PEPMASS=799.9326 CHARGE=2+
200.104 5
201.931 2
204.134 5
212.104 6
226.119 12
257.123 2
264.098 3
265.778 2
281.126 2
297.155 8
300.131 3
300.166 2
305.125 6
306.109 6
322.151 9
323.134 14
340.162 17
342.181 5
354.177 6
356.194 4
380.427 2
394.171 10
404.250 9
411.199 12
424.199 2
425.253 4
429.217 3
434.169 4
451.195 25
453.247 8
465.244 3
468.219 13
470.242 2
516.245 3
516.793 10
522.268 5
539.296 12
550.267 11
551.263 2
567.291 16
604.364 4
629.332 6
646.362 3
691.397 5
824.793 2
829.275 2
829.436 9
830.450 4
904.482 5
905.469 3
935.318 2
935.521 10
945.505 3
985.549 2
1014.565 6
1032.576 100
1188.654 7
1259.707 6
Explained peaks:
1032.576: y9
451.195: b5-NH3
340.162: b3
567.291: b6
323.134: b3-NH3
468.219: b5
539.296: a6
226.119: int PQ
411.199: b4
550.267: b6-NH3
516.793: y9²⁺
935.521: y8
394.171: b4-NH3
404.250: y3
322.151: b3-H2O
453.247: int PQAGV
297.155: int PQA
1188.654: y11
354.177: int PQAG
212.104: b2
629.332: int PPFSSL
1014.565: y9-H2O
1259.707: y12
342.181: int PPF
204.134: y2
200.104: int QA
691.397: y6
356.194: int QAGV
604.364: y5
429.217: int PPFS
516.245: int PPFSS
257.123: int QAG
Matches:
1. NPQAGVPPFSSLK(lac)GK [probable, 90%]
Molecular formula: C72H115N19O22 | Share of listed intensity explained: 81% | Backbone bonds with an ion: 10 of 14 | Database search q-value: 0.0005 | Organism: Homo sapiens | Order not fixed by the main ion series: N1-P2, P8-F9, S11-L12, G14-K15

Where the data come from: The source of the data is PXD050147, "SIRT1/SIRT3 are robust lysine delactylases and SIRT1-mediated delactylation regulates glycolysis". Taxonomy: Homo sapiens. HepG2 cell lysates were digested in solution with trypsin. Peptides were enriched with pan anti-Kla or pan anti-Kac antibody beads in NETN buffer, eluted with 0.1% TFA, and analysed label-free on a Q Exactive HF. Experimental condition: strain: HepG2; material: cells; health: hepatoblastoma; genotype: wild type; extract: lysine lactylation peptide enrichment (pan anti-Kla). For digestion, trypsin was used. Measured on Q Exactive HF (HCD).